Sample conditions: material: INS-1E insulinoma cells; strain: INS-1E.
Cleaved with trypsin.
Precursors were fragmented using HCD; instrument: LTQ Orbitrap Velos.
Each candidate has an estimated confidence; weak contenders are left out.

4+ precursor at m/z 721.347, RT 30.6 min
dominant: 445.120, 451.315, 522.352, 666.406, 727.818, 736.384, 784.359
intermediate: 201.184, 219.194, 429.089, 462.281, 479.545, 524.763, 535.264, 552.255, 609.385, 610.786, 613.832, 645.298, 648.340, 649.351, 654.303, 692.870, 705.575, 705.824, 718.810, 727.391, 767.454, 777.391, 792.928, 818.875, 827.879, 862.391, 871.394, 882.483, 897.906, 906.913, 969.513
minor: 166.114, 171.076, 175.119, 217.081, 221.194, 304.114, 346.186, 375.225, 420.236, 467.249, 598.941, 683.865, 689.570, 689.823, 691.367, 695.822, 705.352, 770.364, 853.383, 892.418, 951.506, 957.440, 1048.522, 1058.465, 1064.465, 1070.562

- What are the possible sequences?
  #1 [iTRAQ8plex]-RDDIEDGDSM[Oxidation]ISSATSDTGSAK[iTRAQ8plex], probability 99%

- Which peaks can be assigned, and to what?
  451.315 y1 | 522.352 y2 | 609.385 y3 | 666.406 y4 | 767.454 y5 | 882.483 y6 | 969.513 y7 | 1070.562 y8 | 691.367 b3 | 346.186 b3²⁺ | 467.249 b5²⁺ | 1048.522 b6 | 524.763 b6²⁺ | 610.786 b8²⁺ | 654.303 b9²⁺ | 727.818 b10²⁺ | 784.359 b11²⁺ | 827.879 b12²⁺ | 871.394 b13²⁺ | 906.913 b14²⁺ | 957.440 b15²⁺ | 1058.465 b17²⁺ | 375.225 y5-H2O²⁺ | 951.506 y7-H2O | 645.298 b9-H2O²⁺ | 718.810 b10-H2O²⁺ | 818.875 b12-H2O²⁺ | 862.391 b13-H2O²⁺ | 897.906 b14-H2O²⁺ | 705.352 p-CH4SO⁴⁺ | 217.081 internal DT | 304.114 internal TSD

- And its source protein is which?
  Protein polybromo-1 (rCG_42310, A6KG07, Rattus norvegicus), residues 425 to 446 (other genes whose proteins hold it: 1).

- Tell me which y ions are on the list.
  y1, y2, y3, y4, y5, y6, y7 and y8.